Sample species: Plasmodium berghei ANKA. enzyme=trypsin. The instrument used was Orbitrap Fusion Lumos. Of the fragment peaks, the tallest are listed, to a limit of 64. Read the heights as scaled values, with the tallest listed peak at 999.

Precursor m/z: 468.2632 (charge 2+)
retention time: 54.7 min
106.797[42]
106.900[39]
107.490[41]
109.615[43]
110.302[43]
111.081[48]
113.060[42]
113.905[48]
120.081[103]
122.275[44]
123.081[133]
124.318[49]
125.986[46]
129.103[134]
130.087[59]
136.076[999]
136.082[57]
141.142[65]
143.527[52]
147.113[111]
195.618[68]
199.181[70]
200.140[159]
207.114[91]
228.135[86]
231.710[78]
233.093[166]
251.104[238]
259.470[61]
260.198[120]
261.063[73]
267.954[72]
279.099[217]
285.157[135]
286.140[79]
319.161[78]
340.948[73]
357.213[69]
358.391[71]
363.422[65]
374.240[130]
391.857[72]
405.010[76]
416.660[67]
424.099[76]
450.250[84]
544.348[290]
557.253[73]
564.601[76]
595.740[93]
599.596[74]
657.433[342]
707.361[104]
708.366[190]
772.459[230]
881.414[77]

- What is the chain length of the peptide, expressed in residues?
  It has 8 residues.

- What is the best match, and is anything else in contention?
  YDIGLNIK
How sure: 0.99
Lower-ranked matches: -

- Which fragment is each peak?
  129.103 y1-H2O, 130.087 y1-NH3, 136.076 imm(Y), 147.113 y1, 200.140 int(LN-CO), 228.135 int(LN), 251.104 a2, 260.198 y2, 279.099 b2, 285.157 int(GLN), 286.140 int(DIG), 357.213 y3-NH3, 374.240 y3, 544.348 y5, 657.433 y6, 772.459 y7

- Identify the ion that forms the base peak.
  The identity of the m/z 136.076 peak is imm(Y): the immonium ion of tyrosine.

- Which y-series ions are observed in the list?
  y1, y2, y3, y5, y6 and y7.

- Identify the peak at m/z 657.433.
  The peak at m/z 657.433 belongs to y6, i.e. the last 6 residues (IGLNIK), charge 1+.